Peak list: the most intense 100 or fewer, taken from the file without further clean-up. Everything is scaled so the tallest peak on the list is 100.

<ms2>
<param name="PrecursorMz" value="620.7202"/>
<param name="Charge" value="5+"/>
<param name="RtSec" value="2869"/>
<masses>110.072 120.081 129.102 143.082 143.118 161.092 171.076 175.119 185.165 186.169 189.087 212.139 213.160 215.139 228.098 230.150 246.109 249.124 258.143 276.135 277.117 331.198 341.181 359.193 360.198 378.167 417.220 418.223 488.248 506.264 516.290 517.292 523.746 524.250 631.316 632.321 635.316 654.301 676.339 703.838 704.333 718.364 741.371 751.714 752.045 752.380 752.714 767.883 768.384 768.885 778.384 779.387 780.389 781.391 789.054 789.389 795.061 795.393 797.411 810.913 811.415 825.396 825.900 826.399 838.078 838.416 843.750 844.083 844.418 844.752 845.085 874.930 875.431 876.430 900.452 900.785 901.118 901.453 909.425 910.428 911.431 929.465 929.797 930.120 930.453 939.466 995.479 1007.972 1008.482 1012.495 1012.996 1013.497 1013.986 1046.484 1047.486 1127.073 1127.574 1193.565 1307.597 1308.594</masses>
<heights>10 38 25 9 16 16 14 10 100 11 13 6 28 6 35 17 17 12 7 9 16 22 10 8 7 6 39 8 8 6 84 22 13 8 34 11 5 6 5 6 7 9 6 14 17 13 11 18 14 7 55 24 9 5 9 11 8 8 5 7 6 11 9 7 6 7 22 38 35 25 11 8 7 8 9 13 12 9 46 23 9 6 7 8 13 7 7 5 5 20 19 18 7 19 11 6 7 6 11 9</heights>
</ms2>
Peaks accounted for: y1+ (175.119); y4+ (417.220); y5+ (516.290); y6+ (631.316); y7+ (778.384); y8+ (909.425); y9+ (1046.484); y9++ (523.746); y11+ (1307.597); y11++ (654.301); y12++ (703.838); y13++ (767.883); y14++ (825.396); y15++ (874.930); y17++ (1012.495); y19++ (1127.073); y19+++ (751.714); y21+++ (843.750); y23+++ (900.452); y24+++ (929.465); b2+ (213.160); a2+ (185.165); int TS-CO (161.092); int TS-H2O (171.076); int TS (189.087); int TK-H2O (212.139); int LT (215.139); int TSG-H2O (228.098); int TK (230.150); int TSG (246.109); int FE-CO (249.124); int SGI (258.143); int FQ (276.135); int FE (277.117); int ETK-H2O (341.181); int ETK (359.193); int FET (378.167); int FETK (506.264); H immonium (110.072); F immonium (120.081); a2+ 13C (186.169); y4+ 13C (418.223); y5+ 13C (517.292); y9++ 13C (524.250); y6+ 13C (632.321); y19+++ 13C (752.045); y19+++ 13C2 (752.380); y19+++ 13C3 (752.714); y13++ 13C (768.384); y13++ 13C2 (768.885); y7+ 13C (779.387); y7+ 13C2 (780.389); y7+ 13C3 (781.391); y14++ 13C (825.900); y14++ 13C2 (826.399); y21+++ 13C (844.083); y21+++ 13C2 (844.418); y21+++ 13C3 (844.752); y15++ 13C (875.431); y23+++ 13C (900.785); y23+++ 13C2 (901.118); y23+++ 13C3 (901.453); y8+ 13C (910.428); y8+ 13C2 (911.431); y24+++ 13C (929.797); y17++ 13C (1012.996); y17++ 13C2 (1013.497); y9+ 13C (1047.486); y19++ 13C (1127.574); y11+ 13C (1308.594)
Call: VLTSGIFETKFQVDKVNFHMFDVGGQR - 99%
Modifications: none
Mass error: -0.1 ppm
Taxon: Homo sapiens
Observed mass: 3098.565 Da
Order not fixed by the main ion series: V1-L2, G5-I6, F7-E8, T9-K10, F11-Q12, N17-F18, G24-Q26

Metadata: This one is from Homo sapiens. Proteins were cut into peptides with trypsin. The fragments were produced by HCD.